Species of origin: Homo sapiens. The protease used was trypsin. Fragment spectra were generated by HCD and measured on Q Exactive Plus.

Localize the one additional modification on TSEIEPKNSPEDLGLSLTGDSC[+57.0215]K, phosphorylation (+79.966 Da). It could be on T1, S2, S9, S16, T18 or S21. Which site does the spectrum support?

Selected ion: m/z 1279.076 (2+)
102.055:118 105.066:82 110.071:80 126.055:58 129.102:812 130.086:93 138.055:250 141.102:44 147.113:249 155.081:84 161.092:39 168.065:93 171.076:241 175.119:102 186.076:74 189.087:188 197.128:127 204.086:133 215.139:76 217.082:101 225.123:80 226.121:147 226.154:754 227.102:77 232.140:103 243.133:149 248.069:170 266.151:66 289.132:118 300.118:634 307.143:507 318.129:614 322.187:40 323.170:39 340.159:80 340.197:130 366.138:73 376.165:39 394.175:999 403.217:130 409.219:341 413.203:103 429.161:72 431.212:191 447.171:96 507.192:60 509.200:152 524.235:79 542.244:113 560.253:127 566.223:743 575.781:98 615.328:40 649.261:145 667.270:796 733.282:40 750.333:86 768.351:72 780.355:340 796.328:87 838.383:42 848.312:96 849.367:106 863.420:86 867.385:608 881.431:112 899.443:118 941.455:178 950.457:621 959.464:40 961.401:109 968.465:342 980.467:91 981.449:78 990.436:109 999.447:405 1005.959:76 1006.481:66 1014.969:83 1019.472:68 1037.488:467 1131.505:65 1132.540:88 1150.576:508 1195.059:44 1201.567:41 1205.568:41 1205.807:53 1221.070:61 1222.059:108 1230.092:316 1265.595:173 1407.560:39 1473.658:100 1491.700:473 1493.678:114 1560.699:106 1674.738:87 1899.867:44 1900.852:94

The position is S9, as in TSEIEPKNS[+79.9663]PEDLGLSLTGDSC[+57.0215]K. Supporting ion data: b3 at 318.129, b4 at 431.212 and y18++ at 999.447. Fit: S9, not S2. On the basis of y8 at 867.385, y11 at 1150.576 and y14 at 1491.700, the site that fits is S9, not S16. Looking at b3 at 318.129, b4 at 431.212 and y18++ at 999.447, the match is with S9, not with T1.

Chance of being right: 0.99
Fragment ions:
y3 394.18
y1-H2O 129.10
y6 667.27
internal-PK 226.15
y5 566.22
b3-H2O 300.12
y18-H3PO4++ 950.46
b3 318.13
y8 867.39
y11 1150.58
y2 307.14
y14 1491.70
y10 1037.49
y18++ 999.45
b9-H3PO4 968.47
y7 780.36
prec-H3PO4++ 1230.09
y1 147.11
b2-H2O 171.08
b4 431.21
b2 189.09
y12 1265.60
internal-SC[+57.0215] 248.07
y4 509.20
internal-EI 243.13
y6-H2O 649.26
a4 403.22
internal-PKN 340.20
b5 560.25
internal-LT-H2O 197.13
E immonium 102.06
b8 899.44
y2-H2O 289.13
b5-H2O 542.24
b8-H2O 881.43
y18-H2O++ 990.44
b4-H2O 413.20
internal-SE 217.08
y1-NH3 130.09
y9 980.47
internal-EI-H2O 225.12
internal-EP 227.10
internal-LT 215.14
y10-H2O 1019.47
internal-PKNS[+79.9663] 507.19
y3-H2O 376.17
a2 161.09
b12 1407.56